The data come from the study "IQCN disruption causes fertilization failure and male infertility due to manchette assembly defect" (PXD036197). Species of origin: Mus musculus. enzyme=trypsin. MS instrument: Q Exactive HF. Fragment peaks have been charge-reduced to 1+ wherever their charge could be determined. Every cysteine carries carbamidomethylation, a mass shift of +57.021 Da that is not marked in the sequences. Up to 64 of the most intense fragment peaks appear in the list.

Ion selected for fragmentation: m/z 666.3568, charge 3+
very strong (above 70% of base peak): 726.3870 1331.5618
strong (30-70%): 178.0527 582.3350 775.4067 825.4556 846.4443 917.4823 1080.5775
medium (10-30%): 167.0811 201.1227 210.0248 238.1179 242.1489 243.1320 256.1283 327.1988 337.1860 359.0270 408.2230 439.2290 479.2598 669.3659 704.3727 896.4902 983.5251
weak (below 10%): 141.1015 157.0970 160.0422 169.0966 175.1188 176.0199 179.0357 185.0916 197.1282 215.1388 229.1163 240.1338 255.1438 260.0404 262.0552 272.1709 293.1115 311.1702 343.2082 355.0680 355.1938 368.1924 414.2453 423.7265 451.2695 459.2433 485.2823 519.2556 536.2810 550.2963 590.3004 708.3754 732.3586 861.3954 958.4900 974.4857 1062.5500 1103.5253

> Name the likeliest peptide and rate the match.
APAAQPPAAAAPSAVGSPAAAPR
P(correct): 0.99

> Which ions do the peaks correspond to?
a2 141.1015; int(VG) 157.0970; int(PS-H2O) 167.0811; b2 169.0966; y1 175.1188; int(PS) 185.0916; int(APS-H2O) 238.1179; b3 240.1338; y2-NH3 255.1438; int(APS) 256.1283; y2 272.1709; b4 311.1702; int(PPAA) 337.1860; y3 343.2082; int(PSAV) 355.1938; int(PAAQ) 368.1924; int(PPAAA) 408.2230; y4 414.2453; b5 439.2290; int(PPAAAA) 479.2598; y5 485.2823; b6-NH3 519.2556; b6 536.2810; y6 582.3350; y7 669.3659; b8 704.3727; y8-H2O 708.3754; y8 726.3870; b9 775.4067; y9 825.4556; b10 846.4443; y10 896.4902; b11 917.4823; y11 983.5251; y12 1080.5775

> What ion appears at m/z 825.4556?
The identity of the m/z 825.4556 peak is y9: the last 9 residues (VGSPAAAPR), charge 1+.

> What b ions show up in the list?
b2, b3, b4, b5, b6, b8, b9, b10 and b11.

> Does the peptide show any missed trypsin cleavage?
No site was missed.